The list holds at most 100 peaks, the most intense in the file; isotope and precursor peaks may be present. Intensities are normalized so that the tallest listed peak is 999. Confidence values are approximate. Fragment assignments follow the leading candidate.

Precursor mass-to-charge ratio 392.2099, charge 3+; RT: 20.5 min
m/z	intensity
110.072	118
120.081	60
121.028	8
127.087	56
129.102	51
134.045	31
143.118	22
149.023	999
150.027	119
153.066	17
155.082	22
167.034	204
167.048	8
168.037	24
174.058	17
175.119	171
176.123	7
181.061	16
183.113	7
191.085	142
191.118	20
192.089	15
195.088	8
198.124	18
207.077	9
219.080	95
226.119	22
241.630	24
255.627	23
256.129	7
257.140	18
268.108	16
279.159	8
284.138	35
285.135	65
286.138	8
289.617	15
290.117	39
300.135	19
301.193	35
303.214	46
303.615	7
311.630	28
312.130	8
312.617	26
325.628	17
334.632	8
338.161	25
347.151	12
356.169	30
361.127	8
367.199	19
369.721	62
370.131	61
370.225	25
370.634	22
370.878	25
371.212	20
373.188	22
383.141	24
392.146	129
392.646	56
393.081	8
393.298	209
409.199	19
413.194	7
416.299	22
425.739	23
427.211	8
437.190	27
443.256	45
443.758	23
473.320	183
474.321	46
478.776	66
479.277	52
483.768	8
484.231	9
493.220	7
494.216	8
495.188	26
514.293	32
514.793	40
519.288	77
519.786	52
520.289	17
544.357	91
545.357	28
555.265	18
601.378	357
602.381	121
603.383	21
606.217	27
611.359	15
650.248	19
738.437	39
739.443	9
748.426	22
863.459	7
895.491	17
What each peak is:
- H immonium, 110.072
- F immonium, 120.081
- b(2)-CH4SO, 155.082
- y(1), 175.119
- y(1) iso1, 176.123
- a(2), 191.085
- a(2) iso1, 192.089
- internal HG, 195.088
- b(2), 219.080
- b(3)-CH4SO, 226.119
- internal FH-CO, 257.140
- internal FH, 285.135
- internal FH iso1, 286.138
- b(3), 290.117
- y(6)++, 301.193
- y(2), 303.214
- internal AFH, 356.169
- y(7)++, 369.721
- y(7)++ iso1, 370.225
- prec-CH4SO+++, 370.878
- prec-CH4SO+++ iso1, 371.212
- b(4)-CH4SO, 373.188
- internal AFHG, 413.194
- y(3), 416.299
- internal AAFH, 427.211
- b(4), 437.190
- y(8)++, 443.256
- y(8)++ iso1, 443.758
- y(4), 473.320
- y(4) iso1, 474.321
- y(9)++, 478.776
- y(9)++ iso1, 479.277
- y(10)++, 514.293
- y(10)++ iso1, 514.793
- y(5), 544.357
- y(5) iso1, 545.357
- y(6), 601.378
- y(6) iso1, 602.381
- y(6) iso2, 603.383
- y(7), 738.437
- y(7) iso1, 739.443
ID: M(+15.99)AAFHGAGLKR
Estimated probability: 99%
Modified residues: oxidation on M1 | Elemental formula: C51H83N17O13S | Calculated monoisotopic mass: 1173.6077 Da | Mass error: +0.1 ppm | Matched intensity: 45% | Bond coverage: 10 of 10 | From protein: A disintegrin and metalloproteinase with thrombospondin motifs 4 (ADAMTS4, O75173) | Location: 230-240 | Neutral mass: 1173.608 Da

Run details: The sample under study is from Homo sapiens. Digestion of the proteins employed trypsin. Ion dissociation was performed by HCD.